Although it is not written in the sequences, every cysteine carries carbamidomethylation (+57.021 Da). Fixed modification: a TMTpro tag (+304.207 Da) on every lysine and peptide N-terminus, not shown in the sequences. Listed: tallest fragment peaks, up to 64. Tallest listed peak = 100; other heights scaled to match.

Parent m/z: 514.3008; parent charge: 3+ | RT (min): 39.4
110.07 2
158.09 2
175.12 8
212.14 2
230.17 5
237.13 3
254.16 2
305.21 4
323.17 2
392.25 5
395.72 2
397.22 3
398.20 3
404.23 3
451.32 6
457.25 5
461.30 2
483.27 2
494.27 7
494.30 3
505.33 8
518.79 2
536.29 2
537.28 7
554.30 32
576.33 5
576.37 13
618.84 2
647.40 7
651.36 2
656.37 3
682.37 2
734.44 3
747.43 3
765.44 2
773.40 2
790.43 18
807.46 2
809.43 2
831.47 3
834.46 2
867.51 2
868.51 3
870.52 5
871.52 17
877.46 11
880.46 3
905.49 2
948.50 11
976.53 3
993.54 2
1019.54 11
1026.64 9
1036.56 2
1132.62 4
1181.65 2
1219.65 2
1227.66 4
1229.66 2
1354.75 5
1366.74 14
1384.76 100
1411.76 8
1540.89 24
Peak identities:
y1: 175.12
y4: 457.25
y5: 554.30
y7: 807.46
y7++: 404.23
y9++: 483.27
y10: 1036.56
y10++: 518.79
b1: 392.25
b2: 505.33
b3: 576.37
b4: 647.40
b5: 734.44
b7++: 494.30
y1-NH3: 158.09
y5-NH3: 537.28
y7-NH3: 790.43
y7-NH3++: 395.72
y8-NH3: 877.46
y9-NH3: 948.50
y10-NH3: 1019.54
y11-NH3: 1132.62
parent: 1540.89
intact tag: 305.21
Likeliest peptide: SLAASPRPPQGR
Est. probability: 99%
Could also be: none found
Mods: only the fixed ones; Backbone bonds with an ion: 8 of 11; Source protein: Dolichol-phosphate mannosyltransferase subunit 1 (Dpm1, O70152); Position in protein: 9-20; Order not shown by the fragments: P6-R7, P9-G11

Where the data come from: The sample was prepared from Mus musculus. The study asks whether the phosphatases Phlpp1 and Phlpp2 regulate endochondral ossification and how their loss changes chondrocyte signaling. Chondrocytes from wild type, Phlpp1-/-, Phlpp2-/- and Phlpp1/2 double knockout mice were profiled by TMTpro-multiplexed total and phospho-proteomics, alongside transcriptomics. The sample: material: chondrocytes; extract: total protein (unenriched); fraction: 04. Cleaved with trypsin. The instrument was Orbitrap Fusion Lumos.